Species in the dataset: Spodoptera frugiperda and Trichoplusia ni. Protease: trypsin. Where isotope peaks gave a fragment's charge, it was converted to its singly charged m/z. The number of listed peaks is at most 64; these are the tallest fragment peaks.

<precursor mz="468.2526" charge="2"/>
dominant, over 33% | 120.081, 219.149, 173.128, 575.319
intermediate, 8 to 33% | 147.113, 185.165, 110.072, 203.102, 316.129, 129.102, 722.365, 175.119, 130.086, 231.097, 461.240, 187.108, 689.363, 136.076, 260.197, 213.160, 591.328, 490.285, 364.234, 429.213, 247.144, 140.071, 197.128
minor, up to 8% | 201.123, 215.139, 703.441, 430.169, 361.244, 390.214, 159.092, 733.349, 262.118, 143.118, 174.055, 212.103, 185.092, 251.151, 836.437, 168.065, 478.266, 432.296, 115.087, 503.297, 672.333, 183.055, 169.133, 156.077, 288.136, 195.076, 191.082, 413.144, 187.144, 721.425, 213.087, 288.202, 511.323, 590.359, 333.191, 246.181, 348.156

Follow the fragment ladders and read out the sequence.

The uncharged mass of the precursor at m/z 468.2526 (2+) is 934.491 Da.

y ladder, read from the C-terminal end, beginning with water plus a proton (19.018):
y1 147.113: +128.095 = K
y2 260.197: +113.084 = L/I
y? 478.266: +218.069 = possibly A + M(+15.99), or M + S
y? 575.319: +97.053 = P
y? 689.363: +114.044 = N
y? 836.437: +147.074 = F
Beyond the last y ion, up to the whole peptide (MH+): 99.06 = V

Together the steps give VFNP[218.069]LK, with each open stretch written as its mass. L = Leu or Ile.

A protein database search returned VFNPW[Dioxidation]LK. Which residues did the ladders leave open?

The gap of 218.069 is W[Dioxidation], calculated 218.069.
Calculated mass 934.491 Da; observed 934.491 Da.

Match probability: 90%
Peak assignments:
m/z 120.081: imm F
m/z 129.102: y1-18
m/z 130.086: y1-17
m/z 147.113: y1
m/z 159.092: imm W
m/z 219.149: a2
m/z 247.144: b2
m/z 260.197: y2
m/z 333.191: a3
m/z 429.213: internal PW[Dioxidation]L
m/z 430.169: internal NPW[Dioxidation]
m/z 461.240: y3-17
m/z 478.266: y3
m/z 575.319: y4
m/z 672.333: y5-17
m/z 689.363: y5
m/z 836.437: y6